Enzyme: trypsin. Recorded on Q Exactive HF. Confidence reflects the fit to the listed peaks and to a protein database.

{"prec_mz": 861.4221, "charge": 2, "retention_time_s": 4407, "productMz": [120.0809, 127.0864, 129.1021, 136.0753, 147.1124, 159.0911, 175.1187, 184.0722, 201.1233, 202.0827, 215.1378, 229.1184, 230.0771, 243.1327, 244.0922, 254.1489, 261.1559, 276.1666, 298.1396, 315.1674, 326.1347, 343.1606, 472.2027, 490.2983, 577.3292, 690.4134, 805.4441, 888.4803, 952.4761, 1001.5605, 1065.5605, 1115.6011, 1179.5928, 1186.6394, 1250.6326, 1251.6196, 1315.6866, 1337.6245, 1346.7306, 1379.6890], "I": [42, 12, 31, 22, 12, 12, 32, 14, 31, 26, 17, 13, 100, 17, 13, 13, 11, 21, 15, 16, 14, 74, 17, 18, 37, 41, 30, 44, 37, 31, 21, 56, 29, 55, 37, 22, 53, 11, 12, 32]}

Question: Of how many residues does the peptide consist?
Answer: Number of residues: 15.

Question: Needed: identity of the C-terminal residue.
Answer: R = arginine.

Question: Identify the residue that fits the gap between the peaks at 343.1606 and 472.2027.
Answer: The difference is 129.0421, which corresponds to glutamate (E), residue mass 129.0426.

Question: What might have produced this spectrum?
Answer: NDIEANIM[Oxidation]DLSTITR [0.99]

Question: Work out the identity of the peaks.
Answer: 230.0771 is b2, 343.1606 is b3, 1115.6011 is y10-CH4SO, 1186.6394 is y11-CH4SO, 1315.6866 is y12-CH4SO, 888.4803 is y8-CH4SO, 690.4134 is y6, 577.3292 is y5, 952.4761 is y8, 1250.6326 is y11, 1379.6890 is y12, 175.1187 is y1, 201.1233 is internal-LS, 1001.5605 is y9-CH4SO, 805.4441 is y7, 1179.5928 is y10, 202.0827 is a2, 276.1666 is y2, 1065.5605 is y9, 490.2983 is y4, 472.2027 is b4, 215.1378 is internal-TI, 243.1327 is internal-IE, 315.1674 is a3, 326.1347 is b3-NH3, 229.1184 is internal-DI